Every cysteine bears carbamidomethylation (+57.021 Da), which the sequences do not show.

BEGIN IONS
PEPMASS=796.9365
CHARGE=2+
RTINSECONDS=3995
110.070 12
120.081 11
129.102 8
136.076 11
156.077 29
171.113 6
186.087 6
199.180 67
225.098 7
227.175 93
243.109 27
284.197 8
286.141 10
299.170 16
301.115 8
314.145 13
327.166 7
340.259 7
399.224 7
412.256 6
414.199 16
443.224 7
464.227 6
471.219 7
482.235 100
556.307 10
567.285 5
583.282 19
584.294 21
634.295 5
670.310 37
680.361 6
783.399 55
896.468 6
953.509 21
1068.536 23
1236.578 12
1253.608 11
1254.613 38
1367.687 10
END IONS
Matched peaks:
m/z 156.077: y1
m/z 243.109: y2
m/z 314.145: y3
m/z 482.235: y5
m/z 583.282: y6
m/z 670.310: y7
m/z 783.399: y8
m/z 953.509: y10
m/z 1068.536: y11
m/z 1253.608: y13
m/z 227.175: b2
m/z 340.259: b3
m/z 225.098: y2-H2O
m/z 464.227: y5-H2O
m/z 1236.578: y13-NH3
m/z 680.361: b7-NH3
m/z 199.180: a2
m/z 171.113: internal IG
m/z 186.087: internal GQ
m/z 284.197: internal LIG
m/z 286.141: internal DGI
m/z 299.170: internal IGQ
m/z 301.115: internal GQD
m/z 327.166: internal PAAS
m/z 399.224: internal DGIL
m/z 412.256: internal LIGQ
m/z 414.199: internal IGQD
m/z 110.070: H immonium
Candidate peptides: {"LLIGQDGILSTPAASH": "confident"}
PTMs: none
Chemical formula: C70H117N19O23
Theoretical neutral mass: 1591.8570 Da
Precursor error: +0.9 ppm
From protein: Phosphoglucomutase (SMACR_04221, A0A8S8ZTC5)
Protein positions: 83-98
Taxon: Sordaria macrospora
Measured neutral mass: 1591.858 Da
Residues whose order the peaks leave open: G4-Q5, G7-I8, P12-A13

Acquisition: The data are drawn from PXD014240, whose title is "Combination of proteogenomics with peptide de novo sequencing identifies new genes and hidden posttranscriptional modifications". Derived from Sordaria macrospora. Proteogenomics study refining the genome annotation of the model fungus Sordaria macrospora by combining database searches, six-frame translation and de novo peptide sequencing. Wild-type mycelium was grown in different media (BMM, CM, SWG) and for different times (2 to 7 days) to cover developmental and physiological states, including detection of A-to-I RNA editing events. Sample conditions: strain: R19027 (wild type); genotype: wild type; genome: PRJNA391581; material: mycelium; time: 7 days; medium: BMM liquid medium; method: trypsin digestion, pH 8. Digestion enzyme: trypsin.